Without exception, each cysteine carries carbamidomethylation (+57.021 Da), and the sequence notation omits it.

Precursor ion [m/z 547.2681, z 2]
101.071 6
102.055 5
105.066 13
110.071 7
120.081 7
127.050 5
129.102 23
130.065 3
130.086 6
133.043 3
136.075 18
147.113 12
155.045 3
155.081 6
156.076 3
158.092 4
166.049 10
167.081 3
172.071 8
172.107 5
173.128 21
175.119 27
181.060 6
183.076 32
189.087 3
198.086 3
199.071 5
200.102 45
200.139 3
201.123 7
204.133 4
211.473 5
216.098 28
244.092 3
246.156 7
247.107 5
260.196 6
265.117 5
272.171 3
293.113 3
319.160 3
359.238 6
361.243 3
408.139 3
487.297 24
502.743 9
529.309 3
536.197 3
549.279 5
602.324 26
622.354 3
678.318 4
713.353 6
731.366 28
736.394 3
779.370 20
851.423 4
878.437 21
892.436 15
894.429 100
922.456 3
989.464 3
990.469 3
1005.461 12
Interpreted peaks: 101.071 imm Q | 102.055 imm E | 136.075 imm Y | 158.092 y1-17 | 172.107 a2 | 175.119 y1 | 183.076 b2-17 | 200.102 b2 | 216.098 int(DQ-28) | 244.092 int(DQ) | 246.156 y2 | 265.117 int(YE-28) | 293.113 int(YE) | 359.238 y3 | 408.139 int(YED) | 487.297 y4 | 502.743 y8-18(2+) | 536.197 int(QYED) | 602.324 y5 | 713.353 y6-18 | 731.366 y6 | 894.429 y7 | 1005.461 y8-17
Hits:
  AQYEDQLAR 99%
PTMs: none | Molecular formula: C46H72N14O17 | Monoisotopic mass: 1092.5200 Da | Error: +1.5 ppm | Backbone bonds with an ion: 7 of 8 | Protein match: ATPase family AAA domain-containing protein 3-like (LOC116308275, A0A6P8JDE1) | Residues: 136-144 | Observed mass: 1092.522 Da

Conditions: Origin (species): Actinia fragacea. The protease here was trypsin. The peptides were measured on Q Exactive HF.